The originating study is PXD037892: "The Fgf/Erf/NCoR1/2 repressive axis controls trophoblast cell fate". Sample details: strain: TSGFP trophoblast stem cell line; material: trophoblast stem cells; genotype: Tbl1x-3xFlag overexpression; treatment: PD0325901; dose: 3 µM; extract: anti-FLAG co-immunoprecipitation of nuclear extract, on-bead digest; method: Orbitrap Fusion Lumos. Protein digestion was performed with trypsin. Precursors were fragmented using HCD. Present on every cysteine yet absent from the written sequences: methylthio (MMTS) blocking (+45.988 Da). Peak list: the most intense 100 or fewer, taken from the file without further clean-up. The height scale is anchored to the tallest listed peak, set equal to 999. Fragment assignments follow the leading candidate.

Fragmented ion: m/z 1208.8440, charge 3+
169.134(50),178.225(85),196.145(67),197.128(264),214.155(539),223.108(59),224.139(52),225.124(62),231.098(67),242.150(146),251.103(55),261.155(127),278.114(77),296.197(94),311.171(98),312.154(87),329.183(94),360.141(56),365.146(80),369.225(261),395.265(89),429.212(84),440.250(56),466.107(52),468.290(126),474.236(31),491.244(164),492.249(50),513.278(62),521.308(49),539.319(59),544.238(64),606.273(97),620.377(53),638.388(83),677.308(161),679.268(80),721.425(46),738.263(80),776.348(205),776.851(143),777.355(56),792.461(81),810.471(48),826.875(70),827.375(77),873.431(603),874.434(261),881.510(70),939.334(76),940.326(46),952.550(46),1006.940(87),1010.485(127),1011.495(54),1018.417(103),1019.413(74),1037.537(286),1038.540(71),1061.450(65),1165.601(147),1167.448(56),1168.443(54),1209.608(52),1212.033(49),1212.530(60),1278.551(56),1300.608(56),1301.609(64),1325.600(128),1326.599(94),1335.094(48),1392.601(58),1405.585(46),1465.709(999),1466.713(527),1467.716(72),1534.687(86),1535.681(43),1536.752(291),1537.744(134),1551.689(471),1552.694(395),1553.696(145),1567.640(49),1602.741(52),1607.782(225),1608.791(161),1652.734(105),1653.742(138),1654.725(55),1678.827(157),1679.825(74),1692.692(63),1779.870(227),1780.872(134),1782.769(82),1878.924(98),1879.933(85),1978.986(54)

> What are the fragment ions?
| m/z | ion |
|---|---|
| 261.155 | y2 |
| 491.244 | y4 |
| 606.273 | y5 |
| 677.308 | y6 |
| 873.431 | y8 |
| 1010.485 | y9 |
| 1325.600 | y12 |
| 1551.689 | y14 |
| 776.348 | y14++ |
| 1652.734 | y15 |
| 826.875 | y15++ |
| 242.150 | b2 |
| 329.183 | b3 |
| 1567.640 | b28++ |
| 1212.033 | y22-NH3++ |
| 224.139 | b2-H2O |
| 225.124 | b2-NH3 |
| 311.171 | b3-H2O |
| 312.154 | b3-NH3 |
| 474.236 | b4-H2O |
| 738.263 | b6-NH3 |
| 939.334 | b8-H2O |
| 1167.448 | b10-H2O |
| 214.155 | a2 |
| 360.141 | int. TEE |
| 365.146 | int. SYN |
| 429.212 | int. QSNV |
| 466.107 | int. NCSD |
| 679.268 | int. PEGEEH |
| 492.249 | y4 isotope |
| 776.851 | y14++ isotope |
| 777.355 | y14++ 2nd isotope |
| 827.375 | y15++ isotope |
| 874.434 | y8 isotope |
| 1011.495 | y9 isotope |
| 1168.443 | b10-H2O isotope |
| 1212.530 | y22-NH3++ isotope |
| 1326.599 | y12 isotope |
| 1552.694 | y14 isotope |
| 1553.696 | y14 2nd isotope |
| 1653.742 | y15 isotope |

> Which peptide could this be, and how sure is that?
QISYNCSDLDQSNVTEETPEGEEHPVADTENK
Confidence in the match: 99%
Not ruled out: -

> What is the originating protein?
SERPINE1 mRNA-binding protein 1 (Serbp1, Q9CY58), residues 241 to 272.